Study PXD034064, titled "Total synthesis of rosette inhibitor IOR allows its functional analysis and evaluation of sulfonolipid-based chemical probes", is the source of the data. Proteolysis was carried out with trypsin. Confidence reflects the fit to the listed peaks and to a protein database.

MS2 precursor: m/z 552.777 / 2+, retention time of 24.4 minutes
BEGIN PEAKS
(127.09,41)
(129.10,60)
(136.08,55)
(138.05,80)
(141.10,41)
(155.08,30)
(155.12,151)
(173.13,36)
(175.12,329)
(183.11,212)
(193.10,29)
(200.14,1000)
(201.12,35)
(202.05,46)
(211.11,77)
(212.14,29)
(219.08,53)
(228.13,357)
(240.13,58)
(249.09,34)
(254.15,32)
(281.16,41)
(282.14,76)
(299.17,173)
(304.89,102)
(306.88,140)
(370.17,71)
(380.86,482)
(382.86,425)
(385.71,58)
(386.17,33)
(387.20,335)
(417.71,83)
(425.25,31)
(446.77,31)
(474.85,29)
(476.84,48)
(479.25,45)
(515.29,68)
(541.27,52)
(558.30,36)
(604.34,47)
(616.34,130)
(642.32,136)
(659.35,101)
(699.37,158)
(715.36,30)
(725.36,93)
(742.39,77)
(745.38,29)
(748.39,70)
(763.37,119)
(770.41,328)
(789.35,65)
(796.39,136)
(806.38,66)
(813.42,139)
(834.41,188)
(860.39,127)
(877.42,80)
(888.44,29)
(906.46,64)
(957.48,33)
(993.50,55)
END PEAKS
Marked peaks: {"y(1)": 175.12, "a(2)": 200.14, "b(2)-NH3": 211.11, "int(AM[Oxidation])": 219.08, "b(2)": 228.13, "int(M[Oxidation]T)": 249.09, "b(3)-H2O": 281.16, "b(3)-NH3": 282.14, "b(3)": 299.17, "y(3)-NH3": 370.17, "y(3)": 387.20, "y(4)-NH3": 541.27, "y(4)": 558.30, "y(5)-NH3": 642.32, "y(5)": 659.35, "y(6)-CH4SO": 742.39, "y(6)-NH3": 789.35, "y(6)": 806.38, "y(7)-CH4SO": 813.42, "y(7)-NH3": 860.39, "y(7)": 877.42}
Suggested sequence: NLAM[Oxidation]TK[Carbamyl]PDR [0.90]
Calculated mass: 1103.5393 Da
Intensity explained: 46%
Taxon: Salpingoeca rosetta
Precursor neutral mass: 1103.539 Da